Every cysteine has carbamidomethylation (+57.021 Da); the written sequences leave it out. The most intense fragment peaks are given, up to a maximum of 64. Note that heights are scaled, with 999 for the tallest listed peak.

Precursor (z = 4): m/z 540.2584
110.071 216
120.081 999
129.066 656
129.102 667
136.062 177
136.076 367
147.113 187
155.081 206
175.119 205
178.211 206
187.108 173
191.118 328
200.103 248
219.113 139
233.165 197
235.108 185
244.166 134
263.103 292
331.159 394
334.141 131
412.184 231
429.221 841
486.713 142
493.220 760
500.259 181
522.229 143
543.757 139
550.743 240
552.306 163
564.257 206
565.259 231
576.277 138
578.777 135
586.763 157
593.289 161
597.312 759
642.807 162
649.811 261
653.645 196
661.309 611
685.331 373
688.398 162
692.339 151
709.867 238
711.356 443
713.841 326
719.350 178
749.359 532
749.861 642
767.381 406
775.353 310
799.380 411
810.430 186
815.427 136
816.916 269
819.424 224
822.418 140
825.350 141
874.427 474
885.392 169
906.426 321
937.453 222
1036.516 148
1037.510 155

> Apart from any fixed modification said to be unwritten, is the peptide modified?
Yes. Present: oxidation on M19.

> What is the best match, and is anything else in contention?
AGAFDVDSDRHLVNPANGM[Oxidation]R
Confidence in the match: 99%

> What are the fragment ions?
110.071 -> H immonium | 120.081 -> F immonium | 129.066 -> b2 | 175.119 -> y1 | 200.103 -> b3 | 331.159 -> y6²⁺ | 334.141 -> int(AFD) | 429.221 -> y4-CH4SO | 493.220 -> y4 | 500.259 -> y5-CH4SO | 564.257 -> y5 | 597.312 -> y6-CH4SO | 642.807 -> b12²⁺ | 653.645 -> y17³⁺ | 661.309 -> y6 | 692.339 -> b13²⁺ | 711.356 -> y7-CH4SO | 749.359 -> b14²⁺ | 749.861 -> b14²⁺+i | 767.381 -> y14-CH4SO²⁺ | 775.353 -> y7 | 799.380 -> y14²⁺ | 810.430 -> y8-CH4SO | 874.427 -> y8 | 906.426 -> y16²⁺

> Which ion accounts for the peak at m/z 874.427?
m/z 874.427 is labelled y8, which refers to the last 8 residues (VNPANGMR), charge 1+.